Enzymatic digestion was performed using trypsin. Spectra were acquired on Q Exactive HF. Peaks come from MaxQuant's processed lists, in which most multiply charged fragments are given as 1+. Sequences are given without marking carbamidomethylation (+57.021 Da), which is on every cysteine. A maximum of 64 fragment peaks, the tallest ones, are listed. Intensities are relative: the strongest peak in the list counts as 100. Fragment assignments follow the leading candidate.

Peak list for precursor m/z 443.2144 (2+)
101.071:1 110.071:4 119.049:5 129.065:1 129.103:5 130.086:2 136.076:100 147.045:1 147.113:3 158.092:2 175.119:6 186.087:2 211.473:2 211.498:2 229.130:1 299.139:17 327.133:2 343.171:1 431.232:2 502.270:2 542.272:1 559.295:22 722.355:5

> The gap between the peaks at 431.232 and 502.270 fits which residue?
Spacing 71.038 -> alanine (A), residue mass 71.037.

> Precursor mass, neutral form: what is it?
It is 884.414 Da, since (m/z − 1.00728) × 2 gives that value.

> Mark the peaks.
- 175.12: y1 +R
- 431.23: y4 +ANA
- 502.27: y5 +A
- 559.30: y6 +G
- 722.36: y7 +Y
- 327.13: b2 +YY
- 158.09: y1-NH3
- 229.13: y2-NH3
- 343.17: y3-NH3
- 542.27: y6-NH3
- 299.14: a2
- 101.07: internal GA-CO
- 129.07: internal GA
- 186.09: internal AN
- 136.08: immonium Y

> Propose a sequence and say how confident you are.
{"YYGAANAR": "99%"}

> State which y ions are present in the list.
y1, y4, y5, y6 and y7.